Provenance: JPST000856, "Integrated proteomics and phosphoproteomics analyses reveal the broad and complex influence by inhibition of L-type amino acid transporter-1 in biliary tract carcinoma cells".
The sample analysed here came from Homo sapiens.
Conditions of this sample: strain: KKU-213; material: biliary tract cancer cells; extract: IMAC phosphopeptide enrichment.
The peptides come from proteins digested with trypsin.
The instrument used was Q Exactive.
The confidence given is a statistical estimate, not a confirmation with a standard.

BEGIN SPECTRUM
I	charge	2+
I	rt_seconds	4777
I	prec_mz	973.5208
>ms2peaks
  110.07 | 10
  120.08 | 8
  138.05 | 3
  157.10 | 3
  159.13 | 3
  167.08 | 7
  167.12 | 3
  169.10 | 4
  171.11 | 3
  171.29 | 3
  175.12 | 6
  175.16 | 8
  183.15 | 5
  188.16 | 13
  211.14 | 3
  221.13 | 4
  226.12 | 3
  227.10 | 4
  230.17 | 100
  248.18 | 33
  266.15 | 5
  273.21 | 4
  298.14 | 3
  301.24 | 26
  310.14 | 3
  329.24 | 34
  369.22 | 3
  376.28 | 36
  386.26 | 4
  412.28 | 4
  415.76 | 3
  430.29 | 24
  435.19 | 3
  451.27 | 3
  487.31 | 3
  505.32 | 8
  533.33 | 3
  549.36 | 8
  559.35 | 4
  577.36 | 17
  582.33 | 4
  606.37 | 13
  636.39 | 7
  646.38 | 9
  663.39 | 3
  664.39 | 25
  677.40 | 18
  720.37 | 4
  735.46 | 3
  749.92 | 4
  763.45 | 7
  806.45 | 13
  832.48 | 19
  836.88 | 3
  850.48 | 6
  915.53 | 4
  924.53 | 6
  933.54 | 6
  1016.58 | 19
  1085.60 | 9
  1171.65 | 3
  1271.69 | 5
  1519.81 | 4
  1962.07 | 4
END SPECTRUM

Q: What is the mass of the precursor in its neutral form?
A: Using (m/z − 1.00728) × 2, the mass is 1945.027 Da.

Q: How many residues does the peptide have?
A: 13 residues long.

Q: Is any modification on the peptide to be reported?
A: Yes: a TMT 6/10/11-plex tag on the N-terminus, phosphorylation on S6 and a TMT 6/10/11-plex tag on K13.

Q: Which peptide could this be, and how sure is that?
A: [TMT6plex]-VTFSVS[Phospho]PIEATEK[TMT6plex] (very high)

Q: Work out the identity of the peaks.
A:
immonium F	120.08
internal-PI-CO	183.15
internal-PI	211.14
tag ion	230.17
a1+	301.24
b1+	329.24
y1+	376.28
b2-H2O+	412.28
b2+	430.29
y2-H2O+	487.31
y2+	505.32
a3+	549.36
b3-H2O+	559.35
b3+	577.36
y3+	606.37
a4+	636.39
b4-H2O+	646.38
b4+	664.39
y4+	677.40
a5+	735.46
b5+	763.45
y5+	806.45
b6-H3PO4+	832.48
precursor-H3PO4++	924.53
y7+	1016.58
y8-H3PO4+	1085.60
b9-H3PO4+	1171.65
y10-H3PO4+	1271.69
y12-H3PO4+	1519.81

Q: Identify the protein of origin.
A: Microtubule-associated tumor suppressor 1 (MTUS1, Q9ULD2), residues 438 to 450.